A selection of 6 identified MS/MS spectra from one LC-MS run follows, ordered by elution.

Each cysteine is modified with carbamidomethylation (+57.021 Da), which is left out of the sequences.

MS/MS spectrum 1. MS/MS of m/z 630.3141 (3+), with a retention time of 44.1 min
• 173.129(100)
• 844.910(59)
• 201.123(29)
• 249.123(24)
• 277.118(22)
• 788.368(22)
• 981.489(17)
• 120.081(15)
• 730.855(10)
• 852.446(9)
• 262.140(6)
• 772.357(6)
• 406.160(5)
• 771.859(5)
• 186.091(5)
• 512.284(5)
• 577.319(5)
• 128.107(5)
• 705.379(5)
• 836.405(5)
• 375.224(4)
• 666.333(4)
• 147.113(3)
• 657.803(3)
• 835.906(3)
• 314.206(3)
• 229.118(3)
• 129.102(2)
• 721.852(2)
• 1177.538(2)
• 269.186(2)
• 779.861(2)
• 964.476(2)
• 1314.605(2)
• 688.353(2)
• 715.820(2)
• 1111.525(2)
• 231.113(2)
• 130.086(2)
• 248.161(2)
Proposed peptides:
- SIIDQ[Deamidated]YELREEHLDK (confidence 0.99)
Cleavages seen: 8 of 14
Organism: Homo sapiens
Neutral mass: 1887.920 Da
Residues the ladder does not order: S1-I2, Y6-E11
Fragment assignments: 147.113 [y(1)] | 262.140 [y(2)] | 375.224 [y(3)] | 512.284 [y(4)] | 666.333 [y(10)++] | 730.855 [y(11)++] | 788.368 [y(12)++] | 844.910 [y(13)++] | 201.123 [b(2)] | 314.206 [b(3)] | 129.102 [y(1)-H2O] | 130.086 [y(1)-NH3] | 721.852 [y(11)-H2O++] | 779.861 [y(12)-NH3++] | 835.906 [y(13)-H2O++] | 836.405 [y(13)-NH3++] | 173.129 [a(2)] | 229.118 [ID internal]

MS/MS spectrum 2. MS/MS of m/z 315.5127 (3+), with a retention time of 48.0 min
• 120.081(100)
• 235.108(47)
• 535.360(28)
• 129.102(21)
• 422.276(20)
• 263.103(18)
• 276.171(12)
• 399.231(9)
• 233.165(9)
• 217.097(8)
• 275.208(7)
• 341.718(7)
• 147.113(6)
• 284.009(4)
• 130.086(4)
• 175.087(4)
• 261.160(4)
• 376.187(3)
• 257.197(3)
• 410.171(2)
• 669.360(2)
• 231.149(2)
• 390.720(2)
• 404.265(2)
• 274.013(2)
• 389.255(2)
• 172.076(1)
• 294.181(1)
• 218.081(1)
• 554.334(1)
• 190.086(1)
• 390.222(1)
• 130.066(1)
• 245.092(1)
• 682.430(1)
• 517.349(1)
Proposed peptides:
- FDFLFKK (confidence 0.99)
Cleavages seen: 6 of 6
Organism: Homo sapiens
Neutral mass: 943.516 Da
Residues the ladder does not order: none
Fragment assignments: 147.113 [y(1)] | 275.208 [y(2)] | 422.276 [y(3)] | 535.360 [y(4)] | 682.430 [y(5)] | 341.718 [y(5)++] | 399.231 [y(6)++] | 263.103 [b(2)] | 410.171 [b(3)] | 129.102 [y(1)-H2O] | 130.086 [y(1)-NH3] | 257.197 [y(2)-H2O] | 404.265 [y(3)-H2O] | 517.349 [y(4)-H2O] | 390.720 [y(6)-NH3++] | 245.092 [b(2)-H2O] | 235.108 [a(2)] | 233.165 [FL-CO internal] | 261.160 [FL internal] | 276.171 [FK internal] | 376.187 [DFL internal] | 389.255 [LFK internal] | 120.081 [imm. F]

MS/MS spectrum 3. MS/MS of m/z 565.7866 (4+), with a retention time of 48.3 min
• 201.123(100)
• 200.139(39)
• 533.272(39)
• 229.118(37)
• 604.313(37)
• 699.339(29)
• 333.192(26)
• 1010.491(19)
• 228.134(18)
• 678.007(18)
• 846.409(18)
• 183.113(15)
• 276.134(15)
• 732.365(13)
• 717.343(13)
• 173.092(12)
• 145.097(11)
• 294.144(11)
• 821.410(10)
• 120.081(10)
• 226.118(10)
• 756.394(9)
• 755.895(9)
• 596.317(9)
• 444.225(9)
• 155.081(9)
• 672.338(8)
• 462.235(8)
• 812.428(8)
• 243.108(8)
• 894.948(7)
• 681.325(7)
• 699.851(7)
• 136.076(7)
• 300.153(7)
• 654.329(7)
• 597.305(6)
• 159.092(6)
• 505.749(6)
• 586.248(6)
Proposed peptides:
- N[Deamidated]LATAFMIIHHPESTPHQSK (confidence 0.85)
- NLATAFMIIHHPESTPHQSK at M+1 (confidence 0.05)
Deamidation and a 13C precursor both add about 1 Da.
Cleavages seen: 7 of 19
Organism: Homo sapiens
Neutral mass: 2259.117 Da
Residues the ladder does not order: N1-L2, T4-A5, I8-H11, P12-T15, P16-K20
Fragment assignments, taking the likeliest candidate: 596.317 [y(5)] | 1010.491 [y(9)] | 505.749 [y(9)++] | 755.895 [y(13)++] | 821.410 [y(14)++] | 894.948 [y(15)++] | 654.329 [y(17)+++] | 678.007 [y(18)+++] | 229.118 [b(2)] | 300.153 [b(3)] | 173.092 [y(3)-NH3++] | 846.409 [b(8)-NH3] | 201.123 [a(2)] | 120.081 [imm. F] | 756.394 [y(13)++ isotope]

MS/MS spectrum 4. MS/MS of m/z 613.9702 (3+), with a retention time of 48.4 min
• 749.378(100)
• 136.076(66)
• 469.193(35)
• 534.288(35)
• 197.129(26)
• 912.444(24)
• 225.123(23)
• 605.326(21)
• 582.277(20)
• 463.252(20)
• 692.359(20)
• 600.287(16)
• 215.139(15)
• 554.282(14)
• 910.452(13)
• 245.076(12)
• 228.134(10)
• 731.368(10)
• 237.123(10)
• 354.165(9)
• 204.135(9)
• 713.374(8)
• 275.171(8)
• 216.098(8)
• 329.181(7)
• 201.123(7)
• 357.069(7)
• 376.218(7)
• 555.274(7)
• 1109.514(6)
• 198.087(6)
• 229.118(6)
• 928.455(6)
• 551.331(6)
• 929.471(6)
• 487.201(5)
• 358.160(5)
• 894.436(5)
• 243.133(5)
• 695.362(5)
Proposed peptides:
- Q[Deamidated]LEDIINTYGSAASTAGK (confidence 0.99)
Cleavages seen: 13 of 17
Organism: Homo sapiens
Neutral mass: 1838.889 Da
Residues the ladder does not order: Q1-L2, E3-D4, N7-T8, G17-K18
Fragment assignments: 204.135 [y(2)] | 275.171 [y(3)] | 376.218 [y(4)] | 463.252 [y(5)] | 534.288 [y(6)] | 605.326 [y(7)] | 692.359 [y(8)] | 749.378 [y(9)] | 912.444 [y(10)] | 243.133 [b(2)] | 487.201 [b(4)] | 600.287 [b(5)] | 713.374 [b(6)] | 928.455 [b(8)] | 731.368 [y(9)-H2O] | 894.436 [y(10)-H2O] | 1109.514 [y(12)-H2O] | 225.123 [b(2)-H2O] | 354.165 [b(3)-H2O] | 469.193 [b(4)-H2O] | 582.277 [b(5)-H2O] | 695.362 [b(6)-H2O] | 910.452 [b(8)-H2O] | 215.139 [a(2)] | 198.087 [NT-H2O internal] | 201.123 [DI-CO internal] | 216.098 [NT internal] | 228.134 [IN internal] | 229.118 [DI internal] | 245.076 [ED internal] | 329.181 [INT internal] | 358.160 [LED internal] | 136.076 [imm. Y]

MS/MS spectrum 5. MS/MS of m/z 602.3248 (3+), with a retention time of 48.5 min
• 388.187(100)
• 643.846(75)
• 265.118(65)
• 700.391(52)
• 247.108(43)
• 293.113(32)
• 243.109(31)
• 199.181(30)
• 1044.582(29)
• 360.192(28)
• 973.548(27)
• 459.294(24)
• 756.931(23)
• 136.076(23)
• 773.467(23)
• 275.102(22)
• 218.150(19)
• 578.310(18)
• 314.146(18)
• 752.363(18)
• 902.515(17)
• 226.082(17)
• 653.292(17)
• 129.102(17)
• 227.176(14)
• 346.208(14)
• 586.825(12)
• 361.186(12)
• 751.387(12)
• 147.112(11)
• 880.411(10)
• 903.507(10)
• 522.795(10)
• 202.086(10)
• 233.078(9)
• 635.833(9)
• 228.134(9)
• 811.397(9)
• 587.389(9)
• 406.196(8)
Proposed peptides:
- EYLLNQAAEWKLQAK (confidence 0.99)
Cleavages seen: 13 of 14
Organism: Homo sapiens
Neutral mass: 1803.953 Da
Residues the ladder does not order: E1-Y2
Fragment assignments: 147.112 [y(1)] | 218.150 [y(2)] | 346.208 [y(3)] | 459.294 [y(4)] | 587.389 [y(5)] | 773.467 [y(6)] | 902.515 [y(7)] | 973.548 [y(8)] | 1044.582 [y(9)] | 522.795 [y(9)++] | 586.825 [y(10)++] | 643.846 [y(11)++] | 700.391 [y(12)++] | 756.931 [y(13)++] | 293.113 [b(2)] | 406.196 [b(3)] | 129.102 [y(1)-H2O] | 578.310 [y(10)-NH3++] | 275.102 [b(2)-H2O] | 388.187 [b(3)-H2O] | 265.118 [a(2)] | 199.181 [LL-CO internal] | 227.176 [LL internal] | 228.134 [LN internal] | 243.109 [NQ internal] | 314.146 [NQA internal] | 136.076 [imm. Y]

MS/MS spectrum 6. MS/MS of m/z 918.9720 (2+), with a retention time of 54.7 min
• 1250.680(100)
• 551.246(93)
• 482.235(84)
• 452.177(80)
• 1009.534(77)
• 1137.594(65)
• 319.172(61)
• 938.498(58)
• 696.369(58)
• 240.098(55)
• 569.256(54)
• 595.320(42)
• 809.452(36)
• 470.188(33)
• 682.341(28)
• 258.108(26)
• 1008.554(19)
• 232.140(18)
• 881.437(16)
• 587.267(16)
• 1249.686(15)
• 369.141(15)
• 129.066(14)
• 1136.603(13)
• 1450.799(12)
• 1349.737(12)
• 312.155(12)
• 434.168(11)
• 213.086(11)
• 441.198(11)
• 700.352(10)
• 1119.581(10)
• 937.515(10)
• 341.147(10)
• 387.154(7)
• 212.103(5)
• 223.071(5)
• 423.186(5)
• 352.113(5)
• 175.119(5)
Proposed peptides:
- EQETVLQAQ[Deamidated]LTLYSGR (confidence 0.99)
Cleavages seen: 14 of 15
Organism: Homo sapiens
Neutral mass: 1835.929 Da
Residues the ladder does not order: E1-Q2
Fragment assignments: 175.119 [y(1)] | 232.140 [y(2)] | 319.172 [y(3)] | 482.235 [y(4)] | 595.320 [y(5)] | 696.369 [y(6)] | 809.452 [y(7)] | 938.498 [y(8)] | 1009.534 [y(9)] | 1137.594 [y(10)] | 1250.680 [y(11)] | 1349.737 [y(12)] | 1450.799 [y(13)] | 258.108 [b(2)] | 387.154 [b(3)] | 587.267 [b(5)] | 700.352 [b(6)] | 1119.581 [y(10)-H2O] | 240.098 [b(2)-H2O] | 369.141 [b(3)-H2O] | 470.188 [b(4)-H2O] | 569.256 [b(5)-H2O] | 682.341 [b(6)-H2O] | 881.437 [b(8)-H2O]

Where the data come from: Organism of origin: Homo sapiens. enzyme=trypsin. Fragmented using HCD.